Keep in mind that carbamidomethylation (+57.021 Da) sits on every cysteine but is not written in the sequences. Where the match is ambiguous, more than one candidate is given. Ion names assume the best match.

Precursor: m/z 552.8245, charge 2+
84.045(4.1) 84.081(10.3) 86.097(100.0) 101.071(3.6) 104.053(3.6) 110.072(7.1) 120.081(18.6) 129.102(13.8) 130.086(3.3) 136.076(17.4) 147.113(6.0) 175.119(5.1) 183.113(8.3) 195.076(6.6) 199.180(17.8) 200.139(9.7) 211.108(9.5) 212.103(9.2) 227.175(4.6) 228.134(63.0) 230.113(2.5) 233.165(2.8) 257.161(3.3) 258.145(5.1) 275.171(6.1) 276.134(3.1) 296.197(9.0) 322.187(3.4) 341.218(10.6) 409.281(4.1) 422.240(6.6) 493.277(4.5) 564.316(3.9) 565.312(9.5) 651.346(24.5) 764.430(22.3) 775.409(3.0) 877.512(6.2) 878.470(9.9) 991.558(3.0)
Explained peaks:
| m/z | ion |
|---|---|
| 84.045 | Q-NH3 immonium |
| 84.081 | K-NH3 immonium |
| 86.097 | L/I immonium |
| 101.071 | Q immonium |
| 120.081 | F immonium |
| 129.102 | y1-H2O |
| 130.086 | y1-NH3 |
| 147.113 | y1 |
| 199.180 | internal-IL-CO |
| 200.139 | a2 |
| 211.108 | b2-NH3 |
| 212.103 | internal-SAA-H2O |
| 227.175 | internal-IL |
| 228.134 | b2 |
| 230.113 | internal-SAA |
| 257.161 | y2-H2O |
| 258.145 | y2-NH3 |
| 275.171 | y2 |
| 276.134 | internal-FQ |
| 341.218 | b3 |
| 422.240 | y3 |
| 493.277 | y4 |
| 564.316 | y5 |
| 651.346 | y6 |
| 764.430 | y7 |
| 877.512 | y8 |
| 991.558 | y9 |
Best match: LNILSAAFQK, very strong, 99%
Mods: none | Mass error: +0.5 ppm | Intensity explained: 81% | Bonds covered: 9 of 9 | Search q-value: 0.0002 | Protein match: Uncharacterized protein (NEMVEDRAFT_v1g243450, A7S7W7) | Neutral mass: 1103.634 Da

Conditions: Sample: Nematostella vectensis. Proteins were subjected to digestion with trypsin. Acquired on Q Exactive. Note that fragments of known charge are reported as if singly charged.